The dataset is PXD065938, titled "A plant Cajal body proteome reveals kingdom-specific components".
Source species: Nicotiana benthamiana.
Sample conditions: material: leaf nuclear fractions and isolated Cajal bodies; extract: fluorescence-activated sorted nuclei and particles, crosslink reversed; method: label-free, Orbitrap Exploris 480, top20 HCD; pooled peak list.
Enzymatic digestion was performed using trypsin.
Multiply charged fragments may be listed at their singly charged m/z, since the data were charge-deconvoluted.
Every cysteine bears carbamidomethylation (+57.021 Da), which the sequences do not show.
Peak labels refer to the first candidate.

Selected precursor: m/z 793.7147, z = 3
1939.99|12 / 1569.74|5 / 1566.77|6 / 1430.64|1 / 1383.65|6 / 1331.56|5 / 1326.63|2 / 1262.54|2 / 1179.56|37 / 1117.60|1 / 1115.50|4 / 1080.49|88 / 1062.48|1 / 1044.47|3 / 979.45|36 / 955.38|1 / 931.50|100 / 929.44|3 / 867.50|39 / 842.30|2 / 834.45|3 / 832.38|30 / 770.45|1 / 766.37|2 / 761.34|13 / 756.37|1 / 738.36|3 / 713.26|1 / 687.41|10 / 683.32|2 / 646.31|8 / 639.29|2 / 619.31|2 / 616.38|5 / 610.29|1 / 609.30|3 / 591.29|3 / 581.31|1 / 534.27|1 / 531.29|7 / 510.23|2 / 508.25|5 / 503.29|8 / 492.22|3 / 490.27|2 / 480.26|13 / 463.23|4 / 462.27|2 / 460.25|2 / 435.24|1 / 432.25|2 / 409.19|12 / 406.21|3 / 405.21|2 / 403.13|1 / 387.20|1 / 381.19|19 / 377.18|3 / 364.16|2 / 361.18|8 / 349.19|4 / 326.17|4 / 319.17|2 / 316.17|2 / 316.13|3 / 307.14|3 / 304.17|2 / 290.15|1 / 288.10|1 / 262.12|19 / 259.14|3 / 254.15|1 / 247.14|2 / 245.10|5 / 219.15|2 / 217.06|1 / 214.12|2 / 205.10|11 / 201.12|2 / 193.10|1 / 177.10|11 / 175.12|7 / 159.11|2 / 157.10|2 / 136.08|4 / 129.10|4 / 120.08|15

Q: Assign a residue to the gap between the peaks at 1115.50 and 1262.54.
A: Between the peaks lies a gap of 147.04, matching methionine (M) with oxidation, for which the residue mass is 147.04.

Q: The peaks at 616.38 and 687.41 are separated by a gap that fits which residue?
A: The distance between the peaks is 71.03, which fits the residue mass of alanine (A), 71.04.

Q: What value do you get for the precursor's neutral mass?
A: Taking the proton mass 1.00728 off the m/z and then multiplying by 3 gives 2378.122 Da.

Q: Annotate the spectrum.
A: 175.12 is y1 +R | 319.17 is y3 +SG | 432.25 is y4 +L | 503.29 is y5 +A | 616.38 is y6 +I | 687.41 is y7 +A | 834.45 is y8 +M[Oxidation] | 931.50 is y9 +P | 1117.60 is y11 +SV | 157.10 is b2 +GV | 214.12 is b3 +G | 377.18 is b4 +Y | 490.27 is b5 +I | 619.31 is b6 +E | 766.37 is b7 +F | 929.44 is b8 +Y | 1044.47 is b9 +D | 1115.50 is b10 +A | 1262.54 is b11 +M[Oxidation] | 770.45 is y8-CH4SO | 867.50 is y9-CH4SO | 1331.56 is b12-H2O | 1430.64 is b13-H2O | 129.10 is a2 | 349.19 is a4 | 462.27 is a5 | 316.13 is internal-PM[Oxidation]A | 120.08 is imm F | 136.08 is imm Y

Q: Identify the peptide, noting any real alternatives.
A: GVGYIEFYDAM[Oxidation]SVPM[Oxidation]AIALSGR
Posterior probability: 99%

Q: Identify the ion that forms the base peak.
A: The m/z 931.50 peak is y9, meaning the last 9 residues (PMAIALSGR), charge 1+.